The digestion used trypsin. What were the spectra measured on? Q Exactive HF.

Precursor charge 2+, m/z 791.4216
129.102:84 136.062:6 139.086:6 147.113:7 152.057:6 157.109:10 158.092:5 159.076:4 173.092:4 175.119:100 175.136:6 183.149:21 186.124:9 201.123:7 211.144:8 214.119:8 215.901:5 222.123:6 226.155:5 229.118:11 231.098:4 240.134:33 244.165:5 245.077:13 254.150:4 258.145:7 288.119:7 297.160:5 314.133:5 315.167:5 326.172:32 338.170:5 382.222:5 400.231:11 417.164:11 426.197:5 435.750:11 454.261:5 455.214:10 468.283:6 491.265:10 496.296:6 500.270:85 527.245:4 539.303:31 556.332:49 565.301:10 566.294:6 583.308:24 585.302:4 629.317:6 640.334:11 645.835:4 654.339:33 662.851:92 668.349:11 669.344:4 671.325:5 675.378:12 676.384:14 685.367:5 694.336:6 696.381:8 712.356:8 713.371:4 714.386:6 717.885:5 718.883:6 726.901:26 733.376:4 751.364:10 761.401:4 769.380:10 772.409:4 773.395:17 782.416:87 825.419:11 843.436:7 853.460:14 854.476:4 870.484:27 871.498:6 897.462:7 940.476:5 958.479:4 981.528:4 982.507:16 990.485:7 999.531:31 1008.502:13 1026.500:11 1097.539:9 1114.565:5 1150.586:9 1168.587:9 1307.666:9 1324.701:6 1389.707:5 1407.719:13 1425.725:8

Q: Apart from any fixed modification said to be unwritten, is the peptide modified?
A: No, there is none to report.

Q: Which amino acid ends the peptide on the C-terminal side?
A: Arginine, symbol R.

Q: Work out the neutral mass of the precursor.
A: The neutral mass is 1580.829 Da, from (m/z − 1.00728) × 2.

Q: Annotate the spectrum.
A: y1 +R 175.119 | y4 +PQR 556.332 | y5 +E 685.367 | y7 +GK 870.484 | y7++ 435.750 | y8 +E 999.531 | y8++ 500.270 | y9 +D 1114.565 | y11 +PL 1324.701 | y11++ 662.851 | y12++ +K 726.901 | b2 +EK 258.145 | b4 +PL 468.283 | b5 +D 583.308 | b6 +E 712.356 | b7 +G 769.380 | b8 +K 897.462 | b9 +E 1026.500 | b12 +PQR 1407.719 | y1-H2O 157.109 | y1-NH3 158.092 | y4-NH3 539.303 | y5-NH3 668.349 | y7-NH3 853.460 | y8-H2O 981.528 | y8-NH3 982.507 | y8-H2O++ 491.265 | y9-NH3 1097.539 | y11-NH3 1307.666 | y11-NH3++ 654.339 | y12-H2O++ 717.885 | b2-H2O 240.134 | b3-NH3 338.170 | b5-H2O 565.301 | b6-H2O 694.336 | b7-H2O 751.364 | b9-H2O 1008.502 | b12-H2O 1389.707 | precursor-H2O++ 782.416 | int PL-CO 183.149 | int GK 186.124 | int LD-CO 201.123 | int PL 211.144 | int KP 226.155 | int LD 229.118 | int DE 245.077 | int EGK 315.167 | int PLD 326.172 | int PQR 382.222 | int PLDE 455.214 | int PLDEGK 640.334

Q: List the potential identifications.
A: EKPLDEGKEPQRR
How sure: confident

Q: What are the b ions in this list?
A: b2, b4, b5, b6, b7, b8, b9 and b12.

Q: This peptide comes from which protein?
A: Uncharacterized protein C16A3.08c (ALT_1696, A0AAN4PGT7, Aspergillus lentulus), residues 84 to 96 (other genes whose proteins hold it: 3).

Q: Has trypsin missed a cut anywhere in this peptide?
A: 2, after K8 and R12.